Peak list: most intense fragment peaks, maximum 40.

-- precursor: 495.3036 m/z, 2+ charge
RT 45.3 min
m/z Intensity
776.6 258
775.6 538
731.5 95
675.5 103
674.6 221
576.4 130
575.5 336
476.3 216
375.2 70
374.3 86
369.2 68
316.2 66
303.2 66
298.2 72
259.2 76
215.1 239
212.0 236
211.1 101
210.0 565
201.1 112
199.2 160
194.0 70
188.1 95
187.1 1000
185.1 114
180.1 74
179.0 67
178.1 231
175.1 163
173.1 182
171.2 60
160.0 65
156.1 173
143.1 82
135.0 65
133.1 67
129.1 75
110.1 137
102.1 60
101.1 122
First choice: TLTVVTVTR, 99%
Mods: none
Molecular formula: C43H80N12O14
Theoretical neutral mass: 988.5917 Da
Mass error: +1.0 ppm
Explained intensity: 51%
Bonds covered: 5 of 8
Residues whose order the peaks leave open: T1-L2, T6-T8
Peak identities: 175.1: y1 | 187.1: a2 | 215.1: b2 | 259.2: y2-NH3 | 298.2: b3-H2O | 316.2: b3 | 476.3: y4 | 575.5: y5 | 576.4: y5 M+1 | 674.6: y6 | 675.5: y6 M+1 | 775.6: y7 | 776.6: y7 M+1

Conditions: Protease for the digest: trypsin. The peptide ions were fragmented by HCD. Expect fragment mass errors of up to 0.5 m/z.